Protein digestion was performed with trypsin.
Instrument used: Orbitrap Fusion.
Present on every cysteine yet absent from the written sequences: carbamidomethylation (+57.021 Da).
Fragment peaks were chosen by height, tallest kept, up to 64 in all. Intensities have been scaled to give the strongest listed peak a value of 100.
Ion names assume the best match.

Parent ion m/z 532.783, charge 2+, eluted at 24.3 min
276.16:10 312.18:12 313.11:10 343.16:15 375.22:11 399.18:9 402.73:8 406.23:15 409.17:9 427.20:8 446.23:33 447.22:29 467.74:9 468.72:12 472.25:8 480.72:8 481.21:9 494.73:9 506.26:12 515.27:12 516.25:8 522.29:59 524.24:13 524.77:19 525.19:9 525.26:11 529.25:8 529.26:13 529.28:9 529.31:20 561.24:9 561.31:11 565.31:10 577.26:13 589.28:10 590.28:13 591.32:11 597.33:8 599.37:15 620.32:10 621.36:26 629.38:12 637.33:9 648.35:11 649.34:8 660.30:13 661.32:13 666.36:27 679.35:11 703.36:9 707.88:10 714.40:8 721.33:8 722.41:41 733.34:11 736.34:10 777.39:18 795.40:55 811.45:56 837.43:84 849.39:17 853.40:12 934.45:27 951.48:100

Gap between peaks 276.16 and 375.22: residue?
The step is 99.06; valine (V) has residue mass 99.07 and matches it.

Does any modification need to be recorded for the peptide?
No modifications to list.

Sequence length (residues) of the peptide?
Peptide length = 9 residues.

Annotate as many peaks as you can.
276.16 (y2 +EK); 375.22 (y3 +V); 522.29 (y4 +F); 621.36 (y5 +V); 722.41 (y6 +T); 837.43 (y7 +D); 951.48 (y8 +N); 343.16 (b3 +IND); 934.45 (y8-NH3); 525.26 (b5-H2O)

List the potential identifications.
* INDTVFVEK | 0.99

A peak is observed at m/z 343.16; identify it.
Peak at m/z 343.16, assigned b3: the first 3 residues (IND), charge 1+.

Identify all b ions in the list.
b3.

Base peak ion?
The peak at m/z 951.48 is the ion y8, which here means the last 8 residues (NDTVFVEK), charge 1+.